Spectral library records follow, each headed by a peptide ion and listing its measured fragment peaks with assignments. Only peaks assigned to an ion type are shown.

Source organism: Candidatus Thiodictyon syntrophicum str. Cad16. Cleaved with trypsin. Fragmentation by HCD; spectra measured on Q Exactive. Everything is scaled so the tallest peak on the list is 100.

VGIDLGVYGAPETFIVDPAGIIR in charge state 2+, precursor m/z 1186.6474
175.118 2 y1
229.117 3 int(ID)
270.181 3 b3
286.139 11 int(GID)
288.203 3 y2
385.207 18 b4
399.222 2 int(GIDL)
555.312 9 b6
626.397 100 y6
741.427 8 y7
799.427 3 b8-H2O
927.488 3 b10-H2O
1201.693 4 y11
1427.787 52 y13
1428.790 54 y13 M+1
1498.824 14 y14
1555.844 22 y15
1718.917 23 y16
1874.981 4 y18
Assignment confidence: 99%